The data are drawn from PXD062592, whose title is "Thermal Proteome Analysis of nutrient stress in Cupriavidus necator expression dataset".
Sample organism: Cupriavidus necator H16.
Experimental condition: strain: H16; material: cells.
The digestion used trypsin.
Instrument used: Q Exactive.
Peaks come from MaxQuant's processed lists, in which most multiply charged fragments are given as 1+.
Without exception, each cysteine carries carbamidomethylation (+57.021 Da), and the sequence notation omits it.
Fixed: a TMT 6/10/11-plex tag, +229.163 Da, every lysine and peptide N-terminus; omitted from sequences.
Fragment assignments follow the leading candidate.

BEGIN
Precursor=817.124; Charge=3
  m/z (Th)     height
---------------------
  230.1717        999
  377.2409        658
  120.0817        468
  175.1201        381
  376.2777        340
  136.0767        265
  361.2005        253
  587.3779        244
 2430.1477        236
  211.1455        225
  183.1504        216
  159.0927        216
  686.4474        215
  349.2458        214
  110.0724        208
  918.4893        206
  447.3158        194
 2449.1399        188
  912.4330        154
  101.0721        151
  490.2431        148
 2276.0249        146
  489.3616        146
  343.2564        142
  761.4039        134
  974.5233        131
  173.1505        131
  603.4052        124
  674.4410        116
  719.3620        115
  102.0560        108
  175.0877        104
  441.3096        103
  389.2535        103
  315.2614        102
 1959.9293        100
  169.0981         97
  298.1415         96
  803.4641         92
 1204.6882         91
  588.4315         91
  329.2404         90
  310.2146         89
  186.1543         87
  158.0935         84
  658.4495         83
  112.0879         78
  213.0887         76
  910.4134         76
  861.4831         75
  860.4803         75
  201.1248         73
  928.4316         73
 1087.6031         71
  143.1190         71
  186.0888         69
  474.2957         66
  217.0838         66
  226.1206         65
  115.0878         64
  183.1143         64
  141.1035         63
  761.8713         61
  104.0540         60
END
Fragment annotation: 101.0721 (imm. Q); 102.0560 (imm. E); 120.0817 (imm. F); 230.1717 (cleaved tag); 376.2777 (y1); 447.3158 (y2); 603.4052 (y4); 674.4410 (y5); 719.3620 (b4); 974.5233 (b7); 1087.6031 (b8)
Best hit: TDCLVVGLFEGQNLAGVAK
P(correct): 90%
Modifications: only the fixed ones
Molecular formula: C103[13C]8H183N25[15N]2O32S
Calculated mass: 2448.3452 Da
Intensity explained: 28%
Protein: Probable cytosol aminopeptidase (pepA, Q0K7F5)
Organism: Cupriavidus necator
Measured neutral mass: 2448.350 Da
Order not fixed by the main ion series: T1-L4, V5-G7, F9-L14, G16-V17